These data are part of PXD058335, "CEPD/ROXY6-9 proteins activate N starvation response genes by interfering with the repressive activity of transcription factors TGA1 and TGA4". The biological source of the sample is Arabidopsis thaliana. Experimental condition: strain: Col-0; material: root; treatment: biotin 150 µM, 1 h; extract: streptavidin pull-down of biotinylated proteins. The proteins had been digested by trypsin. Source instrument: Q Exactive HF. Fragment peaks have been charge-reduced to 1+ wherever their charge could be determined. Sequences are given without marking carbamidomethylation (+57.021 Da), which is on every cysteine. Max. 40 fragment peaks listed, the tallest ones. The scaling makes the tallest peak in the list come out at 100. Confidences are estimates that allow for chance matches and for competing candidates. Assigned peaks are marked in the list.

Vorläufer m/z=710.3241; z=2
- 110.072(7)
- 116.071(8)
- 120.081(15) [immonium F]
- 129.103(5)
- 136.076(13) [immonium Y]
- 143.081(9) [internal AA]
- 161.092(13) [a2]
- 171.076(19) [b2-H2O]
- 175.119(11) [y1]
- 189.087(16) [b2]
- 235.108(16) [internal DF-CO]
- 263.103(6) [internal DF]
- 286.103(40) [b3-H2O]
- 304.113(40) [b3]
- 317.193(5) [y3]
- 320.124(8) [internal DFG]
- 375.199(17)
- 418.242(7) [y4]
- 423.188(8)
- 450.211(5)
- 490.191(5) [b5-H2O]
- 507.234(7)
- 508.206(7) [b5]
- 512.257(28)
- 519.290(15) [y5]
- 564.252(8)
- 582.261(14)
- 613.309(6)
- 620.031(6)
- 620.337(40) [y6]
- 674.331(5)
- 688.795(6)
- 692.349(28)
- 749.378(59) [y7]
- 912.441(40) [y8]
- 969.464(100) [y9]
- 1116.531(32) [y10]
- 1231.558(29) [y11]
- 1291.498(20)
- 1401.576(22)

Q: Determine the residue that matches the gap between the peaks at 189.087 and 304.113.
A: Difference 115.026, in line with aspartate (D) (residue mass 115.027).

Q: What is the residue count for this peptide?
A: 13 residues in total.

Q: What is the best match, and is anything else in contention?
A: STDFGYETTTAAR
Confidence: 99%
Also possible: none close

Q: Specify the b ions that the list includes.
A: b2, b3 and b5.

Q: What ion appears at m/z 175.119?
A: m/z 175.119 is y1: the last residue (R), charge 1+.

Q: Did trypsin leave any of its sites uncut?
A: No missed sites.

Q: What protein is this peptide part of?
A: Peroxisomal membrane protein PEX14 (PEX14, Q9FXT6), residues 394 to 406; it is shared, with other genes numbering 2.